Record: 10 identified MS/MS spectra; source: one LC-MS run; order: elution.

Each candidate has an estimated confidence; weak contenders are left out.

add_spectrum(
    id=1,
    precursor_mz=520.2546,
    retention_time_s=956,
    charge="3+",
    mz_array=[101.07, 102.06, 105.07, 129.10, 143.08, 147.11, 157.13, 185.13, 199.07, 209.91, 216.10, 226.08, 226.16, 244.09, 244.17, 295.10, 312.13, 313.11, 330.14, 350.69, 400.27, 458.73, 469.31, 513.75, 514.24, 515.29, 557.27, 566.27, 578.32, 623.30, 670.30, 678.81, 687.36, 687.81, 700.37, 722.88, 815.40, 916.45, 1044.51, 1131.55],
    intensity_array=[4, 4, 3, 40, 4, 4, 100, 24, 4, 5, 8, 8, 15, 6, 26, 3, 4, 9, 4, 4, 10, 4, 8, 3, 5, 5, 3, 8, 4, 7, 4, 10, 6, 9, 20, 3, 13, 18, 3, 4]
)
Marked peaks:
* 147.11 = y1
* 244.17 = y2
* 400.27 = y3
* 515.29 = y4
* 700.37 = y6
* 350.69 = y6++
* 815.40 = y7
* 916.45 = y8
* 458.73 = y8++
* 1044.51 = y9
* 566.27 = y10++
* 623.30 = y11++
* 687.81 = y12++
* 185.13 = b2
* 129.10 = y1-H2O
* 226.16 = y2-H2O
* 513.75 = y9-H2O++
* 557.27 = y10-H2O++
* 678.81 = y12-H2O++
* 157.13 = a2
* 216.10 = internal SQ
* 226.08 = internal EN-H2O
* 244.09 = internal EN
* 312.13 = internal NSQ-H2O
* 330.14 = internal NSQ
* 101.07 = imm(Q)
* 102.06 = imm(E)
Putative peptide: AIENSQTDGQDRPK, very high, 99%
Calculated mass: 1557.7383 Da

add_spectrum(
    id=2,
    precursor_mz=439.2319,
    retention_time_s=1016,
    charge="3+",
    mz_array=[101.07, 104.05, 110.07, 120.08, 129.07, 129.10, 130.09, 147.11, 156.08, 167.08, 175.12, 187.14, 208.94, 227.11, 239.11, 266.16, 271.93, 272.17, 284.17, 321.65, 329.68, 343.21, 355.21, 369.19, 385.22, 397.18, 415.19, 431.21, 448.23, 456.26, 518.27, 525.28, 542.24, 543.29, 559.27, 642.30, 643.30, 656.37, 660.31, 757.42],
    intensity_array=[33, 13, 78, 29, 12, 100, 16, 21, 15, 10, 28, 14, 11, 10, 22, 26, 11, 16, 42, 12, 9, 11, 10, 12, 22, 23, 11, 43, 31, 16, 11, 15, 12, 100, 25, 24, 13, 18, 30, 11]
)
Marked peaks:
* 147.11 = y1
* 284.17 = y2
* 385.22 = y3
* 456.26 = y4
* 543.29 = y5
* 656.37 = y6
* 757.42 = y7
* 431.21 = b5
* 559.27 = b6
* 660.31 = b7
* 129.10 = y1-H2O
* 130.09 = y1-NH3
* 266.16 = y2-H2O
* 525.28 = y5-H2O
* 542.24 = b6-NH3
* 642.30 = b7-H2O
* 321.65 = b7-H2O++
* 239.11 = internal TH
* 397.18 = internal SATH
* 101.07 = imm(Q)
* 104.05 = imm(M)
* 110.07 = imm(H)
Putative peptide: KGGGMQTISATHK, very high, 99%
Calculated mass: 1314.6714 Da

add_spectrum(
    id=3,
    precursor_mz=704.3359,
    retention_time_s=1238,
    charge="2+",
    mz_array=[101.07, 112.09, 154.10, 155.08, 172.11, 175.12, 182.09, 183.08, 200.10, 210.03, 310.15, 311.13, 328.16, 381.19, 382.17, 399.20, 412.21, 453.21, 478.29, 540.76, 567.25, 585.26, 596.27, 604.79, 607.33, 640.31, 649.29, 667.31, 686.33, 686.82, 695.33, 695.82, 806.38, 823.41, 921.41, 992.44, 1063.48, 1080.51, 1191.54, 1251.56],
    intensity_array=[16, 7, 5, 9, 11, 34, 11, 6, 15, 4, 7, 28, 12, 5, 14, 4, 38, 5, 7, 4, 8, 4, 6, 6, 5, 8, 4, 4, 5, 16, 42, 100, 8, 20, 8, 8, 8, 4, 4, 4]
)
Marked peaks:
* 175.12 = y1
* 478.29 = y3
* 607.33 = y4
* 823.41 = y6
* 412.21 = y6++
* 1080.51 = y9
* 540.76 = y9++
* 604.79 = y10++
* 640.31 = y11++
* 200.10 = b2
* 328.16 = b3
* 399.20 = b4
* 585.26 = b6
* 806.38 = y6-NH3
* 921.41 = y7-NH3
* 992.44 = y8-NH3
* 1063.48 = y9-NH3
* 1191.54 = y10-NH3
* 596.27 = y10-NH3++
* 182.09 = b2-H2O
* 183.08 = b2-NH3
* 310.15 = b3-H2O
* 311.13 = b3-NH3
* 381.19 = b4-H2O
* 382.17 = b4-NH3
* 453.21 = b5-NH3
* 567.25 = b6-H2O
* 101.07 = a1
* 172.11 = a2
* 695.33 = precursor-H2O++
* 695.82 = precursor-NH3++
* 112.09 = imm(R-NH3)
Putative peptide: QAQAADSEEFRR, very high, 99%
Calculated mass: 1406.6539 Da

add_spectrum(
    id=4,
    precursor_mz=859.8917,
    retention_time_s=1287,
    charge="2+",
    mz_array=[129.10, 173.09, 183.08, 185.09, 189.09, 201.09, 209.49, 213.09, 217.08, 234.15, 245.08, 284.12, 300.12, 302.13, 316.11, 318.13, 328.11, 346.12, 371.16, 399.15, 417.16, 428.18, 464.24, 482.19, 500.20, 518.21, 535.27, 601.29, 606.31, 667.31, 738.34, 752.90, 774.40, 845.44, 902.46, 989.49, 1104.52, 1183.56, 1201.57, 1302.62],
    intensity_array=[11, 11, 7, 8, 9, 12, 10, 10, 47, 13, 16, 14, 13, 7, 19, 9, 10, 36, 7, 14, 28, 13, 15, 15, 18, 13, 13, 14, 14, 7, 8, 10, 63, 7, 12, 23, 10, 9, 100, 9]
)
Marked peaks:
* 234.15 = y2
* 464.24 = y4
* 535.27 = y5
* 606.31 = y6
* 774.40 = y8
* 845.44 = y9
* 902.46 = y10
* 989.49 = y11
* 1104.52 = y12
* 1201.57 = y13
* 601.29 = y13++
* 1302.62 = y14
* 217.08 = b2
* 346.12 = b3
* 417.16 = b4
* 518.21 = b5
* 129.10 = y1-H2O
* 1183.56 = y13-H2O
* 328.11 = b3-H2O
* 399.15 = b4-H2O
* 500.20 = b5-H2O
* 189.09 = a2
* 318.13 = a3
* 173.09 = internal AT
* 183.08 = internal EA-H2O
* 185.09 = internal PD-CO
* 201.09 = internal EA
* 213.09 = internal PD
* 245.08 = internal DE
* 284.12 = internal EAT-H2O
* 300.12 = internal PDS
* 302.13 = internal EAT
* 316.11 = internal DEA
* 428.18 = internal PDSGA
Putative peptide: TDEATPDSGAPAAATESK, very high, 99%
Calculated mass: 1717.7643 Da

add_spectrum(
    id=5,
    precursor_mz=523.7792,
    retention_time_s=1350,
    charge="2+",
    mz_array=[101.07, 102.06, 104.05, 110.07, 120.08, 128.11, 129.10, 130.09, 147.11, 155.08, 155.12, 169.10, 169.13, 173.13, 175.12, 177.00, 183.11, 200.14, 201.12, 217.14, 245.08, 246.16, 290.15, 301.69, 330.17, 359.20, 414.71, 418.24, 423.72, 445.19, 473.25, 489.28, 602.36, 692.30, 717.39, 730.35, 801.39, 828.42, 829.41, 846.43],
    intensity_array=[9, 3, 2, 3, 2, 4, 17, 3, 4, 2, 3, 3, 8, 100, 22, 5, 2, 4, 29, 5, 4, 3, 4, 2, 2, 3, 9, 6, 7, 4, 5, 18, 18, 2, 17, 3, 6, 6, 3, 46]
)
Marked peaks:
* 175.12 = y1
* 290.15 = y2
* 418.24 = y3
* 489.28 = y4
* 602.36 = y5
* 301.69 = y5++
* 717.39 = y6
* 359.20 = y6++
* 846.43 = y7
* 423.72 = y7++
* 473.25 = y8++
* 201.12 = b2
* 330.17 = b3
* 445.19 = b4
* 828.42 = y7-H2O
* 414.71 = y7-H2O++
* 183.11 = b2-H2O
* 173.13 = a2
* 200.14 = internal AK
* 245.08 = internal ED
* 102.06 = imm(E)
Putative peptide: TVEDIAKDR, very high, 99%
Calculated mass: 1045.5404 Da

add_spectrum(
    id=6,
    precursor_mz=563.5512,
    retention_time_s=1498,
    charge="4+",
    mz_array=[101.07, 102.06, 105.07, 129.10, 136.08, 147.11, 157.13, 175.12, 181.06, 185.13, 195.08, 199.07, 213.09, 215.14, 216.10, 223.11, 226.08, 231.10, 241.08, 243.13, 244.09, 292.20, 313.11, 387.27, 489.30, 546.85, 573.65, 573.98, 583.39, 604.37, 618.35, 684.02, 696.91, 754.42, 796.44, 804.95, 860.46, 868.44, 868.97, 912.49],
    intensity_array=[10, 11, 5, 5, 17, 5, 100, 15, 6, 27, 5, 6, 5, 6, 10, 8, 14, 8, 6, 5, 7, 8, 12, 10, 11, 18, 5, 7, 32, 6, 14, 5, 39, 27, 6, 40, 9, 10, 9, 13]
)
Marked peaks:
* 175.12 = y1
* 387.27 = y3
* 583.39 = y5
* 292.20 = y5++
* 546.85 = y9++
* 604.37 = y10++
* 696.91 = y12++
* 754.42 = y13++
* 804.95 = y14++
* 868.97 = y15++
* 912.49 = y16++
* 185.13 = b2
* 796.44 = y14-NH3++
* 860.46 = y15-NH3++
* 157.13 = a2
* 215.14 = internal IE-CO
* 216.10 = internal SQ
* 226.08 = internal EN-H2O
* 243.13 = internal IE
* 244.09 = internal EN
* 101.07 = imm(Q)
* 102.06 = imm(E)
Putative peptide: AIENSQTDGQDRPKQPVVIR, very high, 99%
Calculated mass: 2250.1717 Da

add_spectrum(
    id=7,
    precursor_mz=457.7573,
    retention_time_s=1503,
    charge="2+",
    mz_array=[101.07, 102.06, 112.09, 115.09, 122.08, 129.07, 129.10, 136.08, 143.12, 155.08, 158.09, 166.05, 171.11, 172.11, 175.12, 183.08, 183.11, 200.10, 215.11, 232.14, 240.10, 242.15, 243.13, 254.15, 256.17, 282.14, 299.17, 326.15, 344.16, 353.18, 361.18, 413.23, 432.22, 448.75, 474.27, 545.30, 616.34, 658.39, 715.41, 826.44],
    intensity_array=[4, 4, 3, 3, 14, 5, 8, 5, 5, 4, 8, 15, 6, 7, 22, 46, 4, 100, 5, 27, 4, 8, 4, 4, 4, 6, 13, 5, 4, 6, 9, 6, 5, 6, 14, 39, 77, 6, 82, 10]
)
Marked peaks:
* 175.12 = y1
* 232.14 = y2
* 361.18 = y3
* 474.27 = y4
* 545.30 = y5
* 616.34 = y6
* 715.41 = y7
* 200.10 = b2
* 299.17 = b3
* 158.09 = y1-NH3
* 215.11 = y2-NH3
* 344.16 = y3-NH3
* 826.44 = y8-NH3
* 413.23 = y8-H2O++
* 183.08 = b2-NH3
* 282.14 = b3-NH3
* 353.18 = b4-NH3
* 172.11 = a2
* 448.75 = precursor-H2O++
* 143.12 = internal VA-CO
* 171.11 = internal VA
* 242.15 = internal VAA
* 243.13 = internal LE
* 256.17 = internal AAL
* 101.07 = imm(Q)
* 102.06 = imm(E)
* 112.09 = imm(R-NH3)
Putative peptide: AQVAALEGR, very high, 99%
Calculated mass: 913.4981 Da

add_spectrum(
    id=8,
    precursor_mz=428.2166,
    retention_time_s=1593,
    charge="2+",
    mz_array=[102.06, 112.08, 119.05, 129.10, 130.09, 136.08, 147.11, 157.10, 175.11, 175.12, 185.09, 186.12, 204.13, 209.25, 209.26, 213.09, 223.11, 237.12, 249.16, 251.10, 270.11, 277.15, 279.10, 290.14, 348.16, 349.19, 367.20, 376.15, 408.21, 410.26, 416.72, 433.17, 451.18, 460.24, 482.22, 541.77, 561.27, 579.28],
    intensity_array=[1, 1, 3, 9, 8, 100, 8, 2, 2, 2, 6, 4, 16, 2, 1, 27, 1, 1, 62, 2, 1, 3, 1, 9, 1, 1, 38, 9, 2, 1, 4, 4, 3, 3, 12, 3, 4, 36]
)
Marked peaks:
* 147.11 = y1
* 204.13 = y2
* 367.20 = y3
* 482.22 = y4
* 579.28 = y5
* 290.14 = y5++
* 277.15 = b2
* 129.10 = y1-H2O
* 130.09 = y1-NH3
* 186.12 = y2-H2O
* 349.19 = y3-H2O
* 561.27 = y5-H2O
* 249.16 = a2
* 185.09 = internal PD-CO
* 213.09 = internal PD
* 251.10 = internal DY-CO
* 279.10 = internal DY
* 376.15 = internal PDY
* 433.17 = internal PDYG
* 136.08 = imm(Y)
Putative peptide: YIPDYGK, very high, 99%
Calculated mass: 854.4174 Da

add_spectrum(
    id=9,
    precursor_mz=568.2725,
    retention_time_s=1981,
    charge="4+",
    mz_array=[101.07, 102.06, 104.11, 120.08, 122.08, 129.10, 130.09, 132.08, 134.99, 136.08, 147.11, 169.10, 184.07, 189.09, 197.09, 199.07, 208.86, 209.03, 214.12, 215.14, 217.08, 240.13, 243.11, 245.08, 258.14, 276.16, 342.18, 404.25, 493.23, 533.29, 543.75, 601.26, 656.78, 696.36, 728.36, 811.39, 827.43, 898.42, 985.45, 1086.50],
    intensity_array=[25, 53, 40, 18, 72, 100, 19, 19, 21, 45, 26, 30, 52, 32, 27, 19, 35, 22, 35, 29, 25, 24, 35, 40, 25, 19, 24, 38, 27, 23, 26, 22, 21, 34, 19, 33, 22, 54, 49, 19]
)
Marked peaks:
* 147.11 = y1
* 276.16 = y2
* 404.25 = y3
* 533.29 = y4
* 696.36 = y5
* 811.39 = y6
* 898.42 = y7
* 985.45 = y8
* 493.23 = y8++
* 1086.50 = y9
* 543.75 = y9++
* 601.26 = y10++
* 214.12 = b2
* 342.18 = b3
* 827.43 = b7
* 129.10 = y1-H2O
* 130.09 = y1-NH3
* 258.14 = y2-H2O
* 656.78 = y11-H2O++
* 197.09 = b2-NH3
* 189.09 = internal TS
* 199.07 = internal DT-H2O
* 217.08 = internal DT
* 243.11 = internal NQ
* 245.08 = internal DE
* 101.07 = imm(Q)
* 102.06 = imm(E)
* 136.08 = imm(Y)
Putative peptide: VNQIKDEIEDTSSDYEKEK, very high, 99%
Calculated mass: 2269.0598 Da

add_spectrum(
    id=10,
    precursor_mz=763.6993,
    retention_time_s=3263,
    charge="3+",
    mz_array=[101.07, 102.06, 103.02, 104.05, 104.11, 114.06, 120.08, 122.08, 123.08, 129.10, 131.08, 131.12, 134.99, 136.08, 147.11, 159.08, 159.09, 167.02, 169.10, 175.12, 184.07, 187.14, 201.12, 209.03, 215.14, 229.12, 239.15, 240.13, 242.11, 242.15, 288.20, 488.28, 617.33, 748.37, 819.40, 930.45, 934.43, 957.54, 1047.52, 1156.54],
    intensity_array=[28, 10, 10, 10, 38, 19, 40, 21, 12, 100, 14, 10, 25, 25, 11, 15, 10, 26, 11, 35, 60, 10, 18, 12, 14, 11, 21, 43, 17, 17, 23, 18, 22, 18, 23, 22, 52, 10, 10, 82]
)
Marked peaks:
* 175.12 = y1
* 288.20 = y2
* 488.28 = y4
* 617.33 = y5
* 748.37 = y6
* 819.40 = y7
* 934.43 = y8
* 1047.52 = y9
* 242.15 = b2
* 101.07 = imm(Q)
* 102.06 = imm(E)
* 104.05 = imm(M)
* 120.08 = imm(F)
Putative peptide: LQEDHLSFGNTLDAMEAEIR, high, 90%
Calculated mass: 2288.0743 Da

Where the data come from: The material is from Macrostomum lignano. Sample conditions: strain: DV1. The proteins underwent trypsin digestion. Instrument = Q Exactive; fragmentation = HCD.